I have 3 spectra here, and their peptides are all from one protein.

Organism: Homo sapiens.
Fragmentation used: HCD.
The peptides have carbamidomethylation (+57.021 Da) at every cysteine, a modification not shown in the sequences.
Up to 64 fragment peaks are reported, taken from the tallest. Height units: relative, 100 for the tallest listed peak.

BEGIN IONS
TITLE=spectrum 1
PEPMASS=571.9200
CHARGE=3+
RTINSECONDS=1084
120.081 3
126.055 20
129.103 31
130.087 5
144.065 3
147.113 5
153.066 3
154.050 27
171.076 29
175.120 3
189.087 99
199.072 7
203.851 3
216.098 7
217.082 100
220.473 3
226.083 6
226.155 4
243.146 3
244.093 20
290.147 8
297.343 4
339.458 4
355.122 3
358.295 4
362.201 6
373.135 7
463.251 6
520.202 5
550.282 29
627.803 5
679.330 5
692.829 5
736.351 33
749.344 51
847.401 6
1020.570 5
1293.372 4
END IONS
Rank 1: SENEEFNKGESTSQK
Probability: 90%
Other candidates: none
Peaks accounted for:
mz,ion
120.081,immonium F
129.103,y1-H2O
130.087,y1-NH3
147.113,y1
189.087,a2
199.072,b2-H2O
216.098,int(SQ)
217.082,b2
226.083,int(EN-H2O)
243.146,int(NK)
244.093,int(EN)
355.122,int(ENE-H2O)
362.201,y3
373.135,int(ENE)
463.251,y4
520.202,int(NEEF)
550.282,y5
627.803,y11^2
679.330,y6
736.351,y7
749.344,y13^2

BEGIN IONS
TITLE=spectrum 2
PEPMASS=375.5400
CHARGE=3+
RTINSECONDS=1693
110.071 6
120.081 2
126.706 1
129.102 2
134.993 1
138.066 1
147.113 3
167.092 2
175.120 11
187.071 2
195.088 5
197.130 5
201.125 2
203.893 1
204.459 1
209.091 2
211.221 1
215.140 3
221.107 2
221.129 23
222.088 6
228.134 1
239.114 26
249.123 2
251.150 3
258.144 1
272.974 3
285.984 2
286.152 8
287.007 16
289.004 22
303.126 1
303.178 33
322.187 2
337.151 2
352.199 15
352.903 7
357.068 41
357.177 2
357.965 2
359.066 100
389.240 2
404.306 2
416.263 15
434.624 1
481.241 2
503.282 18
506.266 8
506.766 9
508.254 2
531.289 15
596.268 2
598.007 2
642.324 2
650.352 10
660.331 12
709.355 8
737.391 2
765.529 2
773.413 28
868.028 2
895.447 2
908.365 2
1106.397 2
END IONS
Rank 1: LTHLEDLQR
Probability: 99%
Other candidates: none
Peaks accounted for:
mz,ion
110.071,immonium H
175.120,y1
197.130,b2-H2O
215.140,b2
286.152,y2-NH3
303.178,y2
352.199,b3
357.177,int(DLQ)
416.263,y3
481.241,int(THLE)
506.266,y8^2
506.766,y8^2+i
531.289,y4
642.324,y5-H2O
660.331,y5
709.355,b6
773.413,y6

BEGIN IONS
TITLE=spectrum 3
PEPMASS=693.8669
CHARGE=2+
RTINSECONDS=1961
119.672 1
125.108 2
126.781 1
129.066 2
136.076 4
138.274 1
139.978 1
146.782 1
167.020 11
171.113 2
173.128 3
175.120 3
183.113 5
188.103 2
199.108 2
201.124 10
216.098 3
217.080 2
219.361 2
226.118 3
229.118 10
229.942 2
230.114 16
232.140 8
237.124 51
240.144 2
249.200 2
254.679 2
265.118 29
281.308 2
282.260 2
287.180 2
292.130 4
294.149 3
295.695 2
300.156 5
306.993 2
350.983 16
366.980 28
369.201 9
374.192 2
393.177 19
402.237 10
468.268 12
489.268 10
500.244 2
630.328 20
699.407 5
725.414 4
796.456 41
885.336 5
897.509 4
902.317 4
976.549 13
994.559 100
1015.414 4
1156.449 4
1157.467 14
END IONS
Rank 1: TYQPTPPLSPASK
Probability: 99%
Other candidates: none
Peaks accounted for:
mz,ion
136.076,immonium Y
171.113,int(PT-CO)
173.128,int(LS-CO)
183.113,int(LS-H2O)
199.108,int(PT)
201.124,int(LS)
226.118,int(QP)
237.124,a2
265.118,b2
292.130,int(YQ)
393.177,b3
402.237,y4
489.268,y5
699.407,y7
796.456,y8
897.509,y9
976.549,y10-H2O
994.559,y10

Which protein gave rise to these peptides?
Sentrin-specific protease 6 (SENP6, Q9GZR1).

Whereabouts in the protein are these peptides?
TYQPTPPLSPASK (213-225), LTHLEDLQR (228-236), SENEEFNKGESTSQK (869-883).

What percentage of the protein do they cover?
That is 37 of 1112 residues, so 3%.